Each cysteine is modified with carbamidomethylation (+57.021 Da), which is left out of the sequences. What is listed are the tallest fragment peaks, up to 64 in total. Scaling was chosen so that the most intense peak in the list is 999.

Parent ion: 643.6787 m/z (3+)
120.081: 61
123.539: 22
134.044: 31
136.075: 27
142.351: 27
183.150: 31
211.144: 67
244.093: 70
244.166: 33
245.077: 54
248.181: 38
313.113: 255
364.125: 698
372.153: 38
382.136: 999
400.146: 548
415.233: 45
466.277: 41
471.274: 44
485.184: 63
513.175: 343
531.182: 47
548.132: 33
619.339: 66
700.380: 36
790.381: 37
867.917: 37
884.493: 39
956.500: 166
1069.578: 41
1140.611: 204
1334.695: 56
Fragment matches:
134.044  y1 +D
956.500  b10
1069.578  b11 +I
1140.611  b12 +A
619.339  b13^2 +P
244.093  y2-18
245.077  y2-17
120.081  immonium F
Potential peptides:
1) AGQPHPPGTLIAPLFGLQD [90%]
PTMs: none
Calculated monoisotopic mass: 1928.0156 Da
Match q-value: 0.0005
Source protein: Nonsense-mediated mRNA decay factor SMG8 (LOC113493428, A0A7E5VFZ6)
Protein positions: 813-831
Organism: Trichoplusia ni
Observed mass: 1928.014 Da

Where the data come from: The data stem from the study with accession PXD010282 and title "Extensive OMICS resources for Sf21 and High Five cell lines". Species in the dataset: Spodoptera frugiperda and Trichoplusia ni. Sample details: strain: High Five; material: cells; extract: tryptic peptides, high pH reversed-phase prefractionated; method: MaxQuant Andromeda peak list, HCD FTMS. Enzyme used for proteolysis: trypsin. Processing: isotope clusters collapsed and converted to charge 1; other peaks left as measured.